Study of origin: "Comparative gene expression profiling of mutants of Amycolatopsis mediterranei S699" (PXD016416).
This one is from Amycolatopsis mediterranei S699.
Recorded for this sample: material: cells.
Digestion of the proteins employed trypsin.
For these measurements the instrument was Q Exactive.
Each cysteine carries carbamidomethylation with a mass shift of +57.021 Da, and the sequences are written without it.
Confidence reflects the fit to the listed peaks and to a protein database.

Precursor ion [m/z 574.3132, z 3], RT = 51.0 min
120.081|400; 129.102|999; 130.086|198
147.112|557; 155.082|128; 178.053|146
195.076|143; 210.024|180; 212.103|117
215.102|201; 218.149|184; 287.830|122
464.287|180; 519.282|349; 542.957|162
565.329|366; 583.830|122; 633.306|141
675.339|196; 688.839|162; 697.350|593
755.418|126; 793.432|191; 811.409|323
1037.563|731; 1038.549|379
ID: NPGSSIKPFDLTGFLK, 0.90
Mods: none | Chemical formula: C80H125N19O23 | Monoisotopic mass: 1719.9196 Da | Precursor mass error: -1.0 ppm | Intensity explained: 61% | Residues the ladder does not order: N1-P2, G3-K7, P8-F9, D10-L11, G13-L15
Fragment assignments: 129.102 y(1)-H2O, 1037.563 y(9), 147.112 y(1), 120.081 F immonium, 565.329 y(5), 519.282 y(9)++, 130.086 y(1)-NH3, 793.432 y(7), 464.287 y(4), 195.076 b(2)-NH3, 155.082 internal PG, 755.418 y(14)++, 212.103 b(2)